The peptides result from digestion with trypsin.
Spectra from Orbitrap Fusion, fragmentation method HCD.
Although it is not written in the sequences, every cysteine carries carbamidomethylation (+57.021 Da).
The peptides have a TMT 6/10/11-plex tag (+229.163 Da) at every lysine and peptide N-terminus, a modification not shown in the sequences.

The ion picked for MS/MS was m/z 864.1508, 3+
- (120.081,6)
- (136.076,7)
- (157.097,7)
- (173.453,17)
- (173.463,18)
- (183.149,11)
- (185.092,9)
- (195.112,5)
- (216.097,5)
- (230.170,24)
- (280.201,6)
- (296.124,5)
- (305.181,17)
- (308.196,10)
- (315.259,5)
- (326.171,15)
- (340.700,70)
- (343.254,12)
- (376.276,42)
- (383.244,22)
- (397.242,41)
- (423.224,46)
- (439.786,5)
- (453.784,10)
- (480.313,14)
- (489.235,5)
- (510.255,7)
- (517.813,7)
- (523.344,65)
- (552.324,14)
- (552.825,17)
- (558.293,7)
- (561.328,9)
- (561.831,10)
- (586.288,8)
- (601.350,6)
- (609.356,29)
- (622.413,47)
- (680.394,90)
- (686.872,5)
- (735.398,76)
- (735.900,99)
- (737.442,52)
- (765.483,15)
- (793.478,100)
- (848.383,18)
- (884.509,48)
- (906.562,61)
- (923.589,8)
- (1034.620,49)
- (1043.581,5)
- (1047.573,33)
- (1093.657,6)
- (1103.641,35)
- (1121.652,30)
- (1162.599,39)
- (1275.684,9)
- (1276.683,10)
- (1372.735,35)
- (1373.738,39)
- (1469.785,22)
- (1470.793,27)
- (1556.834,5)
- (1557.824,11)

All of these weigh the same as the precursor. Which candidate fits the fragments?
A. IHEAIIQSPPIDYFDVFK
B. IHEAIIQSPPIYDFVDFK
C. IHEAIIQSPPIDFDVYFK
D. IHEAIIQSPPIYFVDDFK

Answer: A

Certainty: almost certain
Assigned peaks: y1 376.28, y2 523.34, y3 622.41, y4 737.44, y5 884.51, y6 1047.57, y7 1162.60, y8 1275.68, y9 1372.74, y9^2 686.87, y10 1469.79, y10^2 735.40, y11 1556.83, b1 343.25, b2 480.31, b3 609.36, b3^2 305.18, b4 680.39, b4^2 340.70, b5 793.48, b5^2 397.24, b6 906.56, b6^2 453.78, b7 1034.62, b7^2 517.81, b8 1121.65, b8^2 561.33, b8-18 1103.64, b8-18^2 552.32, a1 315.26, a5 765.48, a8 1093.66, int. SP-28 157.10, int. SP 185.09, int. PP 195.11, int. QS 216.10, int. PPI 308.20, int. PID 326.17, int. PPID 423.22, int. PIDY 489.24, int. PPIDY 586.29, immonium F 120.08, immonium Y 136.08, cleaved tag 230.17, b8-18^2 13C 552.83, b8^2 13C 561.83, y10^2 13C 735.90, y8 13C 1276.68, y9 13C 1373.74, y10 13C 1470.79